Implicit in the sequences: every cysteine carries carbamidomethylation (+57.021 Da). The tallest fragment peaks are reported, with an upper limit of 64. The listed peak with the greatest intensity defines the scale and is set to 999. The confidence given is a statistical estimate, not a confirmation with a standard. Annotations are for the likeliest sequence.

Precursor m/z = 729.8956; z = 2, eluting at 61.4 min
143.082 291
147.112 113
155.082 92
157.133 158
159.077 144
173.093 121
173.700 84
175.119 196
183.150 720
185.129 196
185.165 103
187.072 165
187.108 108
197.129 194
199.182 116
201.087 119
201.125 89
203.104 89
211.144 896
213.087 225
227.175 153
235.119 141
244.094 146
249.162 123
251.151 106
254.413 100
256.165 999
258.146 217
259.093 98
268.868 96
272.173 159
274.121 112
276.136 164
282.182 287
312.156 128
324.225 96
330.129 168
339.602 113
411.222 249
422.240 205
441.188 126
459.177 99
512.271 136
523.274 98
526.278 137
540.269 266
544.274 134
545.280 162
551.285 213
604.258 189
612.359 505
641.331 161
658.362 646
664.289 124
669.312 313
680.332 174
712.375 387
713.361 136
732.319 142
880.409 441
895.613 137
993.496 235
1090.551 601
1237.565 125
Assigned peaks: y1 147.112; y3 422.240; y4 551.285; y5 680.332; y7 880.409; y8 993.496; y9 1090.551; b2 143.082; b3 256.165; y2-NH3 258.146; internal PLA 282.182; internal AEE 330.129; internal AEEE 459.177; internal PLAEE 540.269; internal PLAEEE 669.312
Shortlist: {"AALLPLAEEEFQK": "firm, 99%"}
Modifications: none | Elemental formula: C67H107N15O21 | Explained intensity: 34% | Taxon: Madurella mycetomatis | Measured neutral mass: 1457.777 Da | Order taken from the database: A7-E8, F11-Q12

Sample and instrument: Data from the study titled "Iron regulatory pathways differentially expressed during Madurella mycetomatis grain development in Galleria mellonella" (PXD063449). Material from Madurella mycetomatis was analysed. The sample: strain: MM55; material: mycelia; treatment: iron limitation; time: 7 days; medium: iron-deplete yeast nitrogen base with glucose and glutamine, pH 6.5; extract: SDS lysate, FASP tryptic digest. Digestion: trypsin. MS/MS on Q Exactive, fragmentation by HCD.